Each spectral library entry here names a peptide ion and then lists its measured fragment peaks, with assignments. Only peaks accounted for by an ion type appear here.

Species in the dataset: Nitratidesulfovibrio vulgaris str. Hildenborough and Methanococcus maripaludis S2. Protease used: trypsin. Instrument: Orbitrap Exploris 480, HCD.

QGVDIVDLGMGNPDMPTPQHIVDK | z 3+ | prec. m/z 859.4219
1) 104.053: I = 23 Imm-M
2) 110.072: I = 15 Imm-H
3) 129.103: I = 95 y1-H2O+
4) 147.113: I = 14 y1+
5) 186.089: I = 15 b2+
6) 213.088: I = 27 internal PD
7) 262.141: I = 16 y2+
8) 285.157: I = 21 b3+
9) 361.210: I = 18 y3+
10) 383.157: I = 52 b4-NH3+
11) 496.242: I = 39 b5-NH3+
12) 583.307: I = 19 y10++
13) 689.347: I = 43 y12++
14) 836.466: I = 51 y7+
15) 868.914: I = 20 y16++
16) 925.456: I = 16 y17++
17) 982.966: I = 21 y18++
18) 1032.507: I = 27 y19++
19) 1034.568: I = 100 y9+
20) 1165.617: I = 21 y10+
21) 1377.683: I = 45 y12+
Probability correct: 99%